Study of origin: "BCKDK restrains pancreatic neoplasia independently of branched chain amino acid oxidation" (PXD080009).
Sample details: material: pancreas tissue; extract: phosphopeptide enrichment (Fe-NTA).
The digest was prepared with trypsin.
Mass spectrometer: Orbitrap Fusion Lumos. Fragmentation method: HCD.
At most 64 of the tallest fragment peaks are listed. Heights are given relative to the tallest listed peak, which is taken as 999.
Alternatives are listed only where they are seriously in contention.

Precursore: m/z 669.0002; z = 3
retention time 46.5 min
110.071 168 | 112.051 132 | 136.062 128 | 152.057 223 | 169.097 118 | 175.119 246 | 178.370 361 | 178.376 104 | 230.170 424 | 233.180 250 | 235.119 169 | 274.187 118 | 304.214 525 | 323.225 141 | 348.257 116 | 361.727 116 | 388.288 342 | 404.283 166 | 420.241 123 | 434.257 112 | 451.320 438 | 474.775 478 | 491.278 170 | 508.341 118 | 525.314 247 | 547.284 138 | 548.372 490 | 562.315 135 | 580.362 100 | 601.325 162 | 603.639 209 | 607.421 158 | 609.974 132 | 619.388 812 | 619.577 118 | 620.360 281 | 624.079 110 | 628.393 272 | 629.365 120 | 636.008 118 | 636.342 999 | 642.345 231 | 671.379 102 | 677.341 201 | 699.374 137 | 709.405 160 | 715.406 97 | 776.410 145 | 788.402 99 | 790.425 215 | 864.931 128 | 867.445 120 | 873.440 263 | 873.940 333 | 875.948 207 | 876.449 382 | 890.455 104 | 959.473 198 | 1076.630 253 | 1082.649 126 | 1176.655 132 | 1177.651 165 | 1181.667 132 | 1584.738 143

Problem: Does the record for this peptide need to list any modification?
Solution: Yes, the peptide has a TMTpro tag on the N-terminus, phosphorylation on S6 and a TMTpro tag on K10.

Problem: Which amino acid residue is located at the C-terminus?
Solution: Arginine (R)

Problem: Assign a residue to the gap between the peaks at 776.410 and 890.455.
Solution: The difference is 114.045, which corresponds to asparagine (N), residue mass 114.043.

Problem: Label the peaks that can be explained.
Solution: {"175.119": "y1", "607.421": "y2", "304.214": "y2++", "361.727": "y3++", "474.775": "y5++", "434.257": "b1", "677.341": "b3", "776.410": "b4", "890.455": "b5", "959.473": "b6-H3PO4", "636.342": "p-H3PO4+++"}

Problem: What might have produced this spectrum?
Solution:
  [TMTpro]-EENVNS[Phospho]PEDK[TMTpro]R (confidence 0.99)